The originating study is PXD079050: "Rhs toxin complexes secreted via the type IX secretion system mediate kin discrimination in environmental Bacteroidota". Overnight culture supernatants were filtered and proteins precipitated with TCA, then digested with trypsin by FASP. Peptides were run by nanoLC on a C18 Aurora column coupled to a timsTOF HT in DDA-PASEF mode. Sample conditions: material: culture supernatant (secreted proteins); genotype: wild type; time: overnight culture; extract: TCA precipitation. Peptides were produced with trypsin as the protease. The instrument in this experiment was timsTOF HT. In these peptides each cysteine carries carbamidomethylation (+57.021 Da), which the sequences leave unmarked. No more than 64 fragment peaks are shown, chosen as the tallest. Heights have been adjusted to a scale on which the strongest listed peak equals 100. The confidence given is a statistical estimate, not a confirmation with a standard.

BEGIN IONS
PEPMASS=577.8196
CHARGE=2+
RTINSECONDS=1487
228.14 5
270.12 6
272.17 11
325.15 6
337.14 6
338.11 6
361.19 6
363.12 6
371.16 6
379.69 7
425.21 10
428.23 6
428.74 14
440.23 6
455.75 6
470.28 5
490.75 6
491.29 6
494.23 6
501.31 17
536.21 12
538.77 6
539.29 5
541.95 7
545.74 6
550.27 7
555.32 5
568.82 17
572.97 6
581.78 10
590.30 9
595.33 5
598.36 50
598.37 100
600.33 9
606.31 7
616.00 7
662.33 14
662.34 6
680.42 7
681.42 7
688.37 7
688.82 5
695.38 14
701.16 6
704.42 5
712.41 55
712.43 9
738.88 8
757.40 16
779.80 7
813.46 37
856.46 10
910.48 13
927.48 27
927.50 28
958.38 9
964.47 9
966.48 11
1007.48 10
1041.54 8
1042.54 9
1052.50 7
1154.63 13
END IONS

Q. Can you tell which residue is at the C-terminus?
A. R (arginine).

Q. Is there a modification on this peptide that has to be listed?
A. None.

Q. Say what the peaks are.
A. 501.31 y4, 598.36 y5, 712.41 y6, 813.46 y7, 927.50 y8, 1041.54 y9, 228.14 b2, 695.38 y6-NH3, 910.48 y8-NH3, 455.75 y8-NH3++, 325.15 b3-NH3, 425.21 b4-H2O, 568.82 precursor-H2O++, 1154.63 precursor, 1042.54 y9 isotope

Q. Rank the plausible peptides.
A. LNNTNPNVLR, probability 0.99